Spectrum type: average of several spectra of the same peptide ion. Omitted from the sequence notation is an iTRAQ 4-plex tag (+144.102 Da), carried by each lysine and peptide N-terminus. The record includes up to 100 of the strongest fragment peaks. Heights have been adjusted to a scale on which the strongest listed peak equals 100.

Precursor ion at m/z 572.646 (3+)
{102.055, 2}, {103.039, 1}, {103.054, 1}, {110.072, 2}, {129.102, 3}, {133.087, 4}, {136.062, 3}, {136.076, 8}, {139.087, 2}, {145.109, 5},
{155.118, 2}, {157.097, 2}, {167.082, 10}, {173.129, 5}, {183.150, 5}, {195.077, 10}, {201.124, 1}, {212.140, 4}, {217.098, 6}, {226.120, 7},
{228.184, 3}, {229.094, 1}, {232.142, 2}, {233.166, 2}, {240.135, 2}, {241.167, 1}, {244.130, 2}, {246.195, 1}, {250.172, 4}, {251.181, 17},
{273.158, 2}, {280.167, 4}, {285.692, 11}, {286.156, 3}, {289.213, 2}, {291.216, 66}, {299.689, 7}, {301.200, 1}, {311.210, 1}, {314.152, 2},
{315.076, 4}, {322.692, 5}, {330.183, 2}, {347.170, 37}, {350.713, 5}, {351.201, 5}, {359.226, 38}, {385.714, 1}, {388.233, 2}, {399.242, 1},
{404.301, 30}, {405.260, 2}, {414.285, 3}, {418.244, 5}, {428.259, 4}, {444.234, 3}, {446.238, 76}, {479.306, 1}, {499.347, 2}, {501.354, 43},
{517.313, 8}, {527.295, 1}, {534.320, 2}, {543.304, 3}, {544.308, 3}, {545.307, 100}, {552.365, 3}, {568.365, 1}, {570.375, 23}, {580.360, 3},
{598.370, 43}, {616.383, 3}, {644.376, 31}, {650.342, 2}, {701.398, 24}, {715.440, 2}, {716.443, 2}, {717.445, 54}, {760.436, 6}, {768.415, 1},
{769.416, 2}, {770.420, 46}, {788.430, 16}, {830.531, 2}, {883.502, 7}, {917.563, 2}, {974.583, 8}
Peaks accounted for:
m/z 129.102: int VG-28
m/z 145.109: intact tag
m/z 157.097: int VG
m/z 173.129: int SI-28
m/z 201.124: int SI
m/z 226.120: int VGS-18
m/z 232.142: b1
m/z 244.130: int VGS
m/z 251.181: y3(2+)
m/z 285.692: y4-98(2+)
m/z 291.216: y1
m/z 315.076: int FS(ph)
m/z 347.170: b2
m/z 359.226: y5-98(2+)
m/z 404.301: y2
m/z 418.244: a3
m/z 446.238: b3
m/z 501.354: y3
m/z 517.313: a4
m/z 527.295: b4-18
m/z 545.307: b4
m/z 570.375: y4-98
m/z 616.383: a5
m/z 644.376: b5
m/z 650.342: y4-18
m/z 701.398: b6
m/z 717.445: y5-98
m/z 760.436: a7
m/z 770.420: b7-18
m/z 788.430: b7
m/z 830.531: y6-98
m/z 883.502: b8-18
m/z 917.563: y7-98
m/z 974.583: y8-98
Peptide: SDVVVGSIFS(ph)PIK
Chance of being right: 99%
Not ruled out: none found
PTMs: phosphorylation on S10; Molecular formula: C70[13C]6H127N16[15N]2O24P; Calculated mass: 1714.9150 Da; Backbone bonds with an ion: 10 of 12

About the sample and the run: The sample analysed here came from Plasmodium falciparum. The experiment used HCD for fragmentation.